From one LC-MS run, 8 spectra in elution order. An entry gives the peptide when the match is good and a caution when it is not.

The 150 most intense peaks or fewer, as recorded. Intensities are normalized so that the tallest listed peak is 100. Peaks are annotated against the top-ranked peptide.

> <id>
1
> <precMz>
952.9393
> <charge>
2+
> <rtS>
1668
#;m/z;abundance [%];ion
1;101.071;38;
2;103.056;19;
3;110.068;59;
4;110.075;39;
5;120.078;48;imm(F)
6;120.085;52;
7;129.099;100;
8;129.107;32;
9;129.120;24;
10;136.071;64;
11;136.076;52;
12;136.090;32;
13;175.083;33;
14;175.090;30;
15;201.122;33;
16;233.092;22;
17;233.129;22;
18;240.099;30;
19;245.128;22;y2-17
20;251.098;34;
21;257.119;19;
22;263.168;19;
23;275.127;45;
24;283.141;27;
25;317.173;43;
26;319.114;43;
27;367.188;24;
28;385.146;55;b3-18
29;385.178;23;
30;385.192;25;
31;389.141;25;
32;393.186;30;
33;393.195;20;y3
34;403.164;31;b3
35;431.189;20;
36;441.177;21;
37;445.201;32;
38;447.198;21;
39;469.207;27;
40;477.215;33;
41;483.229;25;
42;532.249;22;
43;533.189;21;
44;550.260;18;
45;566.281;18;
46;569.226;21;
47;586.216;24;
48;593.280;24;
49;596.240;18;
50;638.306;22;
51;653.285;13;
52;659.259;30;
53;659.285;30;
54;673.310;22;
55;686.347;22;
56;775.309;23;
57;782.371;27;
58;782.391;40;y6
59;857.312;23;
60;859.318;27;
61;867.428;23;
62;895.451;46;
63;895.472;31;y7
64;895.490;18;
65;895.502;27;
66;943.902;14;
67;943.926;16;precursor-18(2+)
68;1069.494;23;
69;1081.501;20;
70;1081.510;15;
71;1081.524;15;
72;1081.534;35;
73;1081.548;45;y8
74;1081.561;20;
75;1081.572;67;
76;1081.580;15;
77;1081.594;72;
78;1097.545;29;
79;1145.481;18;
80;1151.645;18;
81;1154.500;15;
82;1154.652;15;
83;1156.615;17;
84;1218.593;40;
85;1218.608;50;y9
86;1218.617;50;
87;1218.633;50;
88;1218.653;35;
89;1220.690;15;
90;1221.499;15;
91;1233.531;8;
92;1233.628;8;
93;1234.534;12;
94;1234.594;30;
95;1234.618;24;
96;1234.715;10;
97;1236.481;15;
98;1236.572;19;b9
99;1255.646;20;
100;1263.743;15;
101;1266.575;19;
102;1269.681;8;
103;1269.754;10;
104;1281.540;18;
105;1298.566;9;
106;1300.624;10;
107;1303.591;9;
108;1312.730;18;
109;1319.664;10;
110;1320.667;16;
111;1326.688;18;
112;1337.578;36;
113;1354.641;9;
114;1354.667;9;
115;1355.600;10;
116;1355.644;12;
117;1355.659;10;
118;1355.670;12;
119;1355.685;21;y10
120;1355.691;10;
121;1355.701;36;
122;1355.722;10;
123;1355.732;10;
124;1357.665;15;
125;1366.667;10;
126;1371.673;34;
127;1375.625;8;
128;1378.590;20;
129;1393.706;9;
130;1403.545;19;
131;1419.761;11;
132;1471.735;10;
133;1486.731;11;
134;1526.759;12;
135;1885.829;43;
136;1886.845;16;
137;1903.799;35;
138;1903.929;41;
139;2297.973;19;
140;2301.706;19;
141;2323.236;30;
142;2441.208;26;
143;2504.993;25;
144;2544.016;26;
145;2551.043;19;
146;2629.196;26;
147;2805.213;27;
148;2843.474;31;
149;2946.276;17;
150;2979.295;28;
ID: ESWM(+15.99)HHWLLFEMSR, leaning; alternatively ESWMH(+15.99)HWLLFEMSR, doubtful
These differ only in where the modification sits.
Protein match: HLA class II histocompatibility antigen gamma chain (CD74, P04233)

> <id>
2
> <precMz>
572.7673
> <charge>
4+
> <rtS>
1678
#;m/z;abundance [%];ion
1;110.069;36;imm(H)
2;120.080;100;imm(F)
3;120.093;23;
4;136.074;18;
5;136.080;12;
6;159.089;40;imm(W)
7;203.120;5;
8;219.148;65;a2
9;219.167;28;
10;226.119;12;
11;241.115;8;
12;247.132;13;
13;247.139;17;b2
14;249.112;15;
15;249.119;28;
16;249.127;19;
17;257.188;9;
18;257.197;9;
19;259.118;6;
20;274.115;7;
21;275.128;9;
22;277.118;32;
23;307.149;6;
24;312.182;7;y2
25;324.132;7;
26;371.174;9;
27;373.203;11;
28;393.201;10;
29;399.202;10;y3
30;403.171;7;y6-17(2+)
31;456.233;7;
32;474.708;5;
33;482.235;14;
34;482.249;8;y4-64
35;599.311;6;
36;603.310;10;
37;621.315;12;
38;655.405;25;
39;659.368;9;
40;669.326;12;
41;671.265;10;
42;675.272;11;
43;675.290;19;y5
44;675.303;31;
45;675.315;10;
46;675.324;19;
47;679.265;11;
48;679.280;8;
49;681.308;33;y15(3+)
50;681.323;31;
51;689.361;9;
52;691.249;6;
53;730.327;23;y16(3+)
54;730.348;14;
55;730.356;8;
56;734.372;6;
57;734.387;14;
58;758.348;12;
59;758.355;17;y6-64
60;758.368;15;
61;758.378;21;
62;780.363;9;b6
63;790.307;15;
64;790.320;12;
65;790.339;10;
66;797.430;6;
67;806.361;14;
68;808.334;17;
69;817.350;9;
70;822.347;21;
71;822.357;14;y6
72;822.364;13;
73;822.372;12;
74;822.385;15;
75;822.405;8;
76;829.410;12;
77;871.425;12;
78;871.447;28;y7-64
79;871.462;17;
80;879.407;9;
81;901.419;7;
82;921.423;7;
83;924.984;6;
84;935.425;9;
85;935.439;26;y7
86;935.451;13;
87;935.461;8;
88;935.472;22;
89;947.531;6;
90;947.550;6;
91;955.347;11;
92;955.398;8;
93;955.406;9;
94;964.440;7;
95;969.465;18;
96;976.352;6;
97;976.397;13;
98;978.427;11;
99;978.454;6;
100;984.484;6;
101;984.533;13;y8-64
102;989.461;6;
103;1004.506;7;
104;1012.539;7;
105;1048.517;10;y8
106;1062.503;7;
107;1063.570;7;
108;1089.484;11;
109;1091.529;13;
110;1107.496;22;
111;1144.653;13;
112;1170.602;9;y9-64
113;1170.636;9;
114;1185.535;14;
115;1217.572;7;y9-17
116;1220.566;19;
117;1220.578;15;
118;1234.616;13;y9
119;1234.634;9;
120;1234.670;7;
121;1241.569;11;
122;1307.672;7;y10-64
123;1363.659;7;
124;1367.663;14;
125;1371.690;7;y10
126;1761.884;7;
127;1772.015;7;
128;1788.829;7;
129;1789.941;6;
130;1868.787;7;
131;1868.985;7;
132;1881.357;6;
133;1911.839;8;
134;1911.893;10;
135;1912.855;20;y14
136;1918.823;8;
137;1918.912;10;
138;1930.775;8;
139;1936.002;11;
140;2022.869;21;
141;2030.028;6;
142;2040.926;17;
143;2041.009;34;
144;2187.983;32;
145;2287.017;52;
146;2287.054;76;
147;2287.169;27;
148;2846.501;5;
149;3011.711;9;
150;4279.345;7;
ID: VFESWMHHWLLFEM(+15.99)SRH, confident
Modifications: oxidation on M14
Formula: C107H146N28O25S2
Calculated mass: 2287.0455 Da
Error: -2.4 ppm
Backbone bonds with an ion: 12 of 16
Protein match: HLA class II histocompatibility antigen gamma chain (CD74, P04233)
Residues whose order the peaks leave open: S4-M6, E13-M14, R16-H17

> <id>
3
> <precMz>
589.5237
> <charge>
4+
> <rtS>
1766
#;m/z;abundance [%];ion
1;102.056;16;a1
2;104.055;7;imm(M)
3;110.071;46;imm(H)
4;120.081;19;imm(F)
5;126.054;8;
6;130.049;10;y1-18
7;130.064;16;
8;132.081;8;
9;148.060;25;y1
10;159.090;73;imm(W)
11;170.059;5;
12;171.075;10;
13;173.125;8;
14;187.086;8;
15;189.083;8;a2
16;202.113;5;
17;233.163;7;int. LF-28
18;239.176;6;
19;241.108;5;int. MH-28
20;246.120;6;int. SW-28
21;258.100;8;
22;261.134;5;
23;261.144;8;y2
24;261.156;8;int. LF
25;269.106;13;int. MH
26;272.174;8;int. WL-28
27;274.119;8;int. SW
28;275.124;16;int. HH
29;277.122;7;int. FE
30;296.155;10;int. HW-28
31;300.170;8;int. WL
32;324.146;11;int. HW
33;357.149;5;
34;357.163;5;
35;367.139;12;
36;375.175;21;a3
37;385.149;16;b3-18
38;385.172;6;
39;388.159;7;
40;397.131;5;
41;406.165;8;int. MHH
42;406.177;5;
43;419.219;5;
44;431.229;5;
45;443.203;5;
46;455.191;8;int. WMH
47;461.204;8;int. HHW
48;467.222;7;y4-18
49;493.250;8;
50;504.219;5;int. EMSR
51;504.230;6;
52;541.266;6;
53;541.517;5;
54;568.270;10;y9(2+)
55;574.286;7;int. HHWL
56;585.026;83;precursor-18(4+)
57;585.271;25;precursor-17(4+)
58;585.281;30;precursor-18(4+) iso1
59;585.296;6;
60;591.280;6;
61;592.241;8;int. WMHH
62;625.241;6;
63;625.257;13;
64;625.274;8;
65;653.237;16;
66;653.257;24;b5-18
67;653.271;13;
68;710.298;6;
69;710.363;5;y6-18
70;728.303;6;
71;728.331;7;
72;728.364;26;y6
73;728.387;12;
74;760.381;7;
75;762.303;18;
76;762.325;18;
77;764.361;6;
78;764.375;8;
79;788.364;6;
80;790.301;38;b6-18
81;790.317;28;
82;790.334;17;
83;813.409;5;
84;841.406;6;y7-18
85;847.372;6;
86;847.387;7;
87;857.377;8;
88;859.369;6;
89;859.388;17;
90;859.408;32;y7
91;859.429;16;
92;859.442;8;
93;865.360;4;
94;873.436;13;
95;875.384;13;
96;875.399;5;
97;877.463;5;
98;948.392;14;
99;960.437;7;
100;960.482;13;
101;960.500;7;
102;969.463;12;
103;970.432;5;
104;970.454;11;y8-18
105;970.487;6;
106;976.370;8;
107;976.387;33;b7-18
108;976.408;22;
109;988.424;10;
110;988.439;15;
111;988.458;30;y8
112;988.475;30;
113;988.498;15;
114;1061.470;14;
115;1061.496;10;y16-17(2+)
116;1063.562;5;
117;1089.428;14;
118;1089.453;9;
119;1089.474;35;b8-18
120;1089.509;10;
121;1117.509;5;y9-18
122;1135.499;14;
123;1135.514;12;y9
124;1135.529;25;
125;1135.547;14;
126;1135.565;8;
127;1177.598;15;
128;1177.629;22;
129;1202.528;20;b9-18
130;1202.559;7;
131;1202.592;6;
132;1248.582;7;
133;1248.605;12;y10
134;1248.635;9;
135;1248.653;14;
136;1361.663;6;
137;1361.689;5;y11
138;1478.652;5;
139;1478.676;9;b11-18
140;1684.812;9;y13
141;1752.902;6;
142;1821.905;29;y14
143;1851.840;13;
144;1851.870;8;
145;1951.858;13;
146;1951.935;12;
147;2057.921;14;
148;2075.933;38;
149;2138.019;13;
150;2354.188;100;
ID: ESWMHHWLLFEMSRHSLE, confident
Modifications: none
Formula: C107H151N29O28S2
Calculated mass: 2354.0725 Da
Error: -2.9 ppm
Backbone bonds with an ion: 10 of 17
Protein match: HLA class II histocompatibility antigen gamma chain (CD74, P04233)
Residues whose order the peaks leave open: E1-M4, H6-W7, S13-S16

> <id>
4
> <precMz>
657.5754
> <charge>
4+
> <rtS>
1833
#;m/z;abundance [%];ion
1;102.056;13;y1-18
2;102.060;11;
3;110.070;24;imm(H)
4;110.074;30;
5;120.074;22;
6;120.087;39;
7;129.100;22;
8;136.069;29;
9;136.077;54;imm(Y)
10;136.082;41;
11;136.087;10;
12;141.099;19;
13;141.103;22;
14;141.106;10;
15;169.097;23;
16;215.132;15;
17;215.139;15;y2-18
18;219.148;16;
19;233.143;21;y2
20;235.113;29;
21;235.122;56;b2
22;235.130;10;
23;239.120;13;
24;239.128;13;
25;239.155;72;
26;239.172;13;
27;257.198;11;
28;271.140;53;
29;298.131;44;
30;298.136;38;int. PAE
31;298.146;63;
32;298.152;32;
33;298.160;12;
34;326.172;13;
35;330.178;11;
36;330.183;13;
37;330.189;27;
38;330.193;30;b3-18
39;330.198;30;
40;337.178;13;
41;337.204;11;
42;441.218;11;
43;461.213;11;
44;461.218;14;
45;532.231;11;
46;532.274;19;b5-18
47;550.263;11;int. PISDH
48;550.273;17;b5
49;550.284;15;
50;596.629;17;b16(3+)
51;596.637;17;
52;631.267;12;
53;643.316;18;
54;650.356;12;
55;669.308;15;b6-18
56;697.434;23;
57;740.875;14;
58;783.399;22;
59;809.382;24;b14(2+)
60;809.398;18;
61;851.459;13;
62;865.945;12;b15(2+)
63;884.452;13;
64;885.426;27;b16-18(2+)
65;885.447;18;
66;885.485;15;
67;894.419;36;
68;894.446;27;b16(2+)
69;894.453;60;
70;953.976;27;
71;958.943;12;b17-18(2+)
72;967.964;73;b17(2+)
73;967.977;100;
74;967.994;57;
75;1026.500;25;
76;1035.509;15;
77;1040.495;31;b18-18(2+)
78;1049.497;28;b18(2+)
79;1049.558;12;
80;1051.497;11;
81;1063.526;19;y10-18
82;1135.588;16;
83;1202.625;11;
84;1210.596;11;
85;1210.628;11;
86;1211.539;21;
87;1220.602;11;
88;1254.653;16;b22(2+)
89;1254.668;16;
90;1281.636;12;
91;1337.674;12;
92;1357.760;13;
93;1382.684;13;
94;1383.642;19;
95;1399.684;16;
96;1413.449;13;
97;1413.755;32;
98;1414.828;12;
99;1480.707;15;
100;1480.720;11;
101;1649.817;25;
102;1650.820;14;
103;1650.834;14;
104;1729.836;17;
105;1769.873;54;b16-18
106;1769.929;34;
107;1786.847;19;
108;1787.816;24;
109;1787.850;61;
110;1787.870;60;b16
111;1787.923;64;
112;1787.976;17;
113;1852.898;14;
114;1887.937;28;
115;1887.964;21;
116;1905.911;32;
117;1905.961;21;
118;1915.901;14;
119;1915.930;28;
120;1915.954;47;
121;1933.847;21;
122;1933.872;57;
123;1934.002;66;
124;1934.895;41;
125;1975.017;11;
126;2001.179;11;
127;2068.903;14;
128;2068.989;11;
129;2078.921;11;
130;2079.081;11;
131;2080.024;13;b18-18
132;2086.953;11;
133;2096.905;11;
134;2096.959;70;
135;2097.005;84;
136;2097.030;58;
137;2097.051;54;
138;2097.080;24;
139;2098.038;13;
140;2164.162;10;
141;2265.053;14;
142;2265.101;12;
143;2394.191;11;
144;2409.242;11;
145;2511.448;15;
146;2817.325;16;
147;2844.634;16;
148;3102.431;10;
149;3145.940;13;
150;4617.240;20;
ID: HPISDHEATLRCWALGFYPAEIT, tentative; alternatively HPLSDHEATLRCWALGFYPAEIT, tentative
I/L variants: identical fragment masses.

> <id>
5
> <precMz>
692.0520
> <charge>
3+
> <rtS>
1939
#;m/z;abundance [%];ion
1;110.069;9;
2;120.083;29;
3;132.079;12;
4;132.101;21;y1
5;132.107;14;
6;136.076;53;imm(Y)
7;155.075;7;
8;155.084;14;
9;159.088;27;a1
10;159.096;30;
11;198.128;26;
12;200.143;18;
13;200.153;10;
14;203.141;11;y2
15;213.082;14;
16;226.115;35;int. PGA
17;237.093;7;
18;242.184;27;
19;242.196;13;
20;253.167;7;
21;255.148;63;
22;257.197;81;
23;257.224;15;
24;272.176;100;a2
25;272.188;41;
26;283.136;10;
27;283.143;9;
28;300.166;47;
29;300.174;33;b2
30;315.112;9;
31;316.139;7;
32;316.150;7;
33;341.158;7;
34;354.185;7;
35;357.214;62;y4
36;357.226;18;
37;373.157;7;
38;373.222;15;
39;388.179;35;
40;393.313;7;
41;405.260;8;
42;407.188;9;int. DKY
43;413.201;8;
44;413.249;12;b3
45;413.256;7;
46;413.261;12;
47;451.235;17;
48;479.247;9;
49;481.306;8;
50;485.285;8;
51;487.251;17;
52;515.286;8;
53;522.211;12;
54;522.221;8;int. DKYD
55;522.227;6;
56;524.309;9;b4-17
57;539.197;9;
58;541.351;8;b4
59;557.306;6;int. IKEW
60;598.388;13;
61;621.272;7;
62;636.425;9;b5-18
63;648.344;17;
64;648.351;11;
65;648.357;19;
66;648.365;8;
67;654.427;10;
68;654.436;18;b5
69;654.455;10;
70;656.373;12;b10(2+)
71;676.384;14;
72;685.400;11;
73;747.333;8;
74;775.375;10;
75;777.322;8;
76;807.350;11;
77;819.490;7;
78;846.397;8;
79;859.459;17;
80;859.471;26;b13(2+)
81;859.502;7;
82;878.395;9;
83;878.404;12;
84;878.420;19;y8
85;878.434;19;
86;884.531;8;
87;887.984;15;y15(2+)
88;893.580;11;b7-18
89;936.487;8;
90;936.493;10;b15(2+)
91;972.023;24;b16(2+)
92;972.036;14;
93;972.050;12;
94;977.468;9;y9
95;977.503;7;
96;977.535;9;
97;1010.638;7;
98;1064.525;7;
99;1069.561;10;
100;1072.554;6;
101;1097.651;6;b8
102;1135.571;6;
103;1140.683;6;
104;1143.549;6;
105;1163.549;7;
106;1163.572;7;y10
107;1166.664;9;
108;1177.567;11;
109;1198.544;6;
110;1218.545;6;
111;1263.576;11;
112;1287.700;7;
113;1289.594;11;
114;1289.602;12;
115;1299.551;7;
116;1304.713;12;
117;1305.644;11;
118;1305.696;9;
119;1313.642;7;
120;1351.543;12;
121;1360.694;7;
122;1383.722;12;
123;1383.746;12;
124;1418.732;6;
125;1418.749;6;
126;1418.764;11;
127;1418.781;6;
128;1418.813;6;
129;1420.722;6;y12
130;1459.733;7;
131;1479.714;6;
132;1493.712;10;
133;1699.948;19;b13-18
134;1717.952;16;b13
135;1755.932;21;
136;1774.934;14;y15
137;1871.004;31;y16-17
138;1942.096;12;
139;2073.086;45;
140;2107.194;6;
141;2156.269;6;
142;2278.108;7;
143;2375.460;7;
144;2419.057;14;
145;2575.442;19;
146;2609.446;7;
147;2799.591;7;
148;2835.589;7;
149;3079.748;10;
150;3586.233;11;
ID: WLIKIKEWVDKYDPGAL, confident
Modifications: none
Formula: C101H152N22O25
Calculated mass: 2073.1299 Da
Error: +2.1 ppm
Backbone bonds with an ion: 11 of 16
Protein match: Obg-like ATPase 1 (OLA1, Q9NTK5)
Residues whose order the peaks leave open: W1-L2, K6-E7, K11-D13, P14-G15

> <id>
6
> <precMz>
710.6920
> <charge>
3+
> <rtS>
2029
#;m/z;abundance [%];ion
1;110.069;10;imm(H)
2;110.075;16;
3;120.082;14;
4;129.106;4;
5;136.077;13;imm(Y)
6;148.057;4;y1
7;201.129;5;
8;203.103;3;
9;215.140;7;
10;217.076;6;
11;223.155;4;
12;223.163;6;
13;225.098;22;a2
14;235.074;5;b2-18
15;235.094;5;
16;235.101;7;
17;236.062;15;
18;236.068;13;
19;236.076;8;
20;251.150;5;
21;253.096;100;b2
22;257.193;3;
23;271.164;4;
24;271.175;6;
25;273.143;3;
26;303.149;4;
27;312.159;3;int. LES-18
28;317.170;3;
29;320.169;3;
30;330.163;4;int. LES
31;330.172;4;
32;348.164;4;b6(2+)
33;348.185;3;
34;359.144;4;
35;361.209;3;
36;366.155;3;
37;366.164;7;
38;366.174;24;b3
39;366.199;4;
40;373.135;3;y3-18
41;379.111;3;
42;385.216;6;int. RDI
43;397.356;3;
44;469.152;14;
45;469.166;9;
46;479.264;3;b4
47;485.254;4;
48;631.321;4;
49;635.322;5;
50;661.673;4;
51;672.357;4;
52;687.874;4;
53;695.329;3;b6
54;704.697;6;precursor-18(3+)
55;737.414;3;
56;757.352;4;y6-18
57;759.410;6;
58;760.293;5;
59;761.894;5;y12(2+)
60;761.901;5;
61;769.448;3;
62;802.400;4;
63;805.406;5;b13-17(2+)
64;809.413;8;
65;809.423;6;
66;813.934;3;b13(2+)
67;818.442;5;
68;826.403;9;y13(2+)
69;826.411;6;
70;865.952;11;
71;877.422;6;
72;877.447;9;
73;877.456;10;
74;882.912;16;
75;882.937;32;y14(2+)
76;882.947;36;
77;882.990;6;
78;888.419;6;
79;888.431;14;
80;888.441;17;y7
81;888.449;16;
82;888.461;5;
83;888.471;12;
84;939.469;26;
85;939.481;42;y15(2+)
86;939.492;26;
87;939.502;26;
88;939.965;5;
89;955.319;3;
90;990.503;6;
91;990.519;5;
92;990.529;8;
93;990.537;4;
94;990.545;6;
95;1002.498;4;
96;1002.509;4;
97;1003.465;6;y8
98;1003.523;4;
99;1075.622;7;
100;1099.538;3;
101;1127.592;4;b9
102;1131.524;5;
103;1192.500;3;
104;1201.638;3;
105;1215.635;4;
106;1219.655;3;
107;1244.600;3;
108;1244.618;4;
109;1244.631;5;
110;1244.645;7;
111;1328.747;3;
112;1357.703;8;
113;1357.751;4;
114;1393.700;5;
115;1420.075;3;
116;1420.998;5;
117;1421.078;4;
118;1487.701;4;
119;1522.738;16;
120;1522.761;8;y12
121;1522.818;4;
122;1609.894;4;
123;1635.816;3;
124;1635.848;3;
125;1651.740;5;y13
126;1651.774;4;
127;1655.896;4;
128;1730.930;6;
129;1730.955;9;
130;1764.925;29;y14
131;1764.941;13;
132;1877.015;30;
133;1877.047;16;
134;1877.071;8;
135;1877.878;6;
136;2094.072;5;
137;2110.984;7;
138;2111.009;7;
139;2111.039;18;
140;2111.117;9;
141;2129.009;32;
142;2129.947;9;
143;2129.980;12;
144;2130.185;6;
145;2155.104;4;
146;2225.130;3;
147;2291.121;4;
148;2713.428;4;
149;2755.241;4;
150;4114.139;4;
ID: DHILESLYRDIRDIQDE, fairly confident
Modifications: none
Formula: C91H144N26O33
Calculated mass: 2129.0389 Da
Error: +7.2 ppm
Backbone bonds with an ion: 9 of 16
Protein match: Syntaxin-11 (STX11, O75558)
Residues whose order the peaks leave open: D1-H2, L7-R9, I11-D13, I14-D16

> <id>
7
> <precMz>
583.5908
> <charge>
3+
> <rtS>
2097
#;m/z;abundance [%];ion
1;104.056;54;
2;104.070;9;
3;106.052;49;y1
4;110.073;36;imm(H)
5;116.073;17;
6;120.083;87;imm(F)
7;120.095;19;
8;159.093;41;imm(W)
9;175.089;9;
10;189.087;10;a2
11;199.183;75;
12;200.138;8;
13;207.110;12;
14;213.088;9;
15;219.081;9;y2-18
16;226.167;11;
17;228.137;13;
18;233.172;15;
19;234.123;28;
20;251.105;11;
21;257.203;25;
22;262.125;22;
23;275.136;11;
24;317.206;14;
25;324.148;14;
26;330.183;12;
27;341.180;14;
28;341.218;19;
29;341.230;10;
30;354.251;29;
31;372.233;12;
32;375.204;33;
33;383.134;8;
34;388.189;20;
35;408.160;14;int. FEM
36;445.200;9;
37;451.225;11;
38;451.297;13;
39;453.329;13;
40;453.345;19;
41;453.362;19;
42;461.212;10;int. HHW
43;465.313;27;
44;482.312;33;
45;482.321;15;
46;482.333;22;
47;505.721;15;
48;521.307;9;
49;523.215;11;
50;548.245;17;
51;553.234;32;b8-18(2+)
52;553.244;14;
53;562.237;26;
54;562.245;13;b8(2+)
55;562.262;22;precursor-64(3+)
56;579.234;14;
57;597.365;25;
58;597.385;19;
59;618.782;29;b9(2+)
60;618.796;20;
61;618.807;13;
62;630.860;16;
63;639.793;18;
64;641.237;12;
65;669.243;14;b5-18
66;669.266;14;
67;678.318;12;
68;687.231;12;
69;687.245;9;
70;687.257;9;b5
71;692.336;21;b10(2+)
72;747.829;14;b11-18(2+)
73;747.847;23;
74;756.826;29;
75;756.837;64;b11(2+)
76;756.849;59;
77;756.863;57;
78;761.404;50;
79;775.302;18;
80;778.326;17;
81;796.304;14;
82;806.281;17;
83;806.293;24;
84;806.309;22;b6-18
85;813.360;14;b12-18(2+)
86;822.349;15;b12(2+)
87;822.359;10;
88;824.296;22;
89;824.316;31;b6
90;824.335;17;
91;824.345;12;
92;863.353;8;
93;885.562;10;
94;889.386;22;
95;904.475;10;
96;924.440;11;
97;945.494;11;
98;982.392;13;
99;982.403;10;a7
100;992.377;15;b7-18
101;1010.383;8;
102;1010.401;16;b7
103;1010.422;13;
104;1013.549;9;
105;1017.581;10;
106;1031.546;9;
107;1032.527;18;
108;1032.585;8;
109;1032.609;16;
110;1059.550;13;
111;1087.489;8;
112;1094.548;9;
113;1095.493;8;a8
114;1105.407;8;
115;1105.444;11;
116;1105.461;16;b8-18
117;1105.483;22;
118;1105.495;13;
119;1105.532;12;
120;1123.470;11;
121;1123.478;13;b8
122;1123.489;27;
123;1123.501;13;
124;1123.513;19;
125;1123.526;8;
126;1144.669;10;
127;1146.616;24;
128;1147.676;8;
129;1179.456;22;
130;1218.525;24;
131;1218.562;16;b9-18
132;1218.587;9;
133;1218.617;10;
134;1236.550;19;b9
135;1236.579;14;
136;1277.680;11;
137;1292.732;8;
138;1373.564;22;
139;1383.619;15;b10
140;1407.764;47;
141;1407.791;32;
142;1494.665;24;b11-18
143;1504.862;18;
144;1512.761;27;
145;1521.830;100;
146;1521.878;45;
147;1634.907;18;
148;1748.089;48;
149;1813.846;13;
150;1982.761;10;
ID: ESWM(+15.99)HHWLLFEMS, confident
Modifications: oxidation on M4
Formula: C81H109N19O21S2
Calculated mass: 1747.7487 Da
Error: +1.1 ppm
Backbone bonds with an ion: 8 of 12
Protein match: HLA class II histocompatibility antigen gamma chain (CD74, P04233)
Residues whose order the peaks leave open: E1-H5

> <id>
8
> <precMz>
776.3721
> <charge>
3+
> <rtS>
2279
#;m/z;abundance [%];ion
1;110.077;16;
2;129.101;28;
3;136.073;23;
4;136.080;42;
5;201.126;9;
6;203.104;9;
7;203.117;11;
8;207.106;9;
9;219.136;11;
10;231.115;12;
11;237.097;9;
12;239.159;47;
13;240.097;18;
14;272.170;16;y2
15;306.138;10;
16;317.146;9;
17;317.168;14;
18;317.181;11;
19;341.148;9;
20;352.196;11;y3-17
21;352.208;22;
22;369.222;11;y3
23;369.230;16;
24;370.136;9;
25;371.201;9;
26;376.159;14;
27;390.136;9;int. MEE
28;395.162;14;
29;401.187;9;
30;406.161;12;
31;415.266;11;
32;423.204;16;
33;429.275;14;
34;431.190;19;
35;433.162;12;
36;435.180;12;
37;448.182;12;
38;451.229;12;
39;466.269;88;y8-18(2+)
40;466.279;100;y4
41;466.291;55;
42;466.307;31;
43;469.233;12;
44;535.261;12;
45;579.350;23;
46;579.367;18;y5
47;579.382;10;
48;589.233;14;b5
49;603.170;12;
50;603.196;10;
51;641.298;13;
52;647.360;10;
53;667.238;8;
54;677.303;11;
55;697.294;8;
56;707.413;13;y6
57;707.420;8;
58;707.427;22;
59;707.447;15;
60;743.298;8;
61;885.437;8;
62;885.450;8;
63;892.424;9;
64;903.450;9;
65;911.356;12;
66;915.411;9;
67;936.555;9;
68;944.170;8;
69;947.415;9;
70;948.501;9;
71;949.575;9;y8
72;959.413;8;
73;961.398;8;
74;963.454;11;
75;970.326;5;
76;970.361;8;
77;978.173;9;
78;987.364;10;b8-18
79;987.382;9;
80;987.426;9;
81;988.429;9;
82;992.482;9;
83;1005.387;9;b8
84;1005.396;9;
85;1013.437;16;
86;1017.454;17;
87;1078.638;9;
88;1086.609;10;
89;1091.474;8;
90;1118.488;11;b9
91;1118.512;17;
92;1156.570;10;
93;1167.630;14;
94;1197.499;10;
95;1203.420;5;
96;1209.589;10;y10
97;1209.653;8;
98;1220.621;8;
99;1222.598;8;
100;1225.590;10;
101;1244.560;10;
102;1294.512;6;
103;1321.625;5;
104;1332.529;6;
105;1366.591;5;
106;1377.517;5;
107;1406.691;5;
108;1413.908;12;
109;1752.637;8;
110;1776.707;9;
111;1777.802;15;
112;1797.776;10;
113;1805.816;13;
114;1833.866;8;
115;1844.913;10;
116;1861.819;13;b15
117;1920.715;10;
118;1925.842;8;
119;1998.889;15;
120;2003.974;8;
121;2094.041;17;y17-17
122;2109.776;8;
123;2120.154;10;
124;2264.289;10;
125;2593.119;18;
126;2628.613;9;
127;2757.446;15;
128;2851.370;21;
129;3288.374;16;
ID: TDENETEWLMEEIQLPPPR, confident
Modifications: none
Formula: C101H155N25O36S
Calculated mass: 2326.0787 Da
Error: +6.8 ppm
Backbone bonds with an ion: 9 of 18
Protein match: Cation-independent mannose-6-phosphate receptor (IGF2R, P11717)
Residues whose order the peaks leave open: T1-E5, T6-W8, M10-E11, E12-I13, P18-R19

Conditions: The sample was sourced from Homo sapiens. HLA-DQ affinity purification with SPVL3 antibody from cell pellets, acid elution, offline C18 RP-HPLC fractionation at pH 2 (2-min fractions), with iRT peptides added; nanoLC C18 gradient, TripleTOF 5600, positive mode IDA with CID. The sample: run type: fraction series; strain: IHW09004; material: HLA-homozygous B lymphoblastoid cells; medium: RPMI with 15% fetal bovine serum and sodium pyruvate; extract: HLA-DQ-bound peptides (SPVL3 antibody affinity eluate); fraction: RP-HPLC fraction 26. Note that the peptides were measured with no protease digestion. Instrument used: TripleTOF 5600.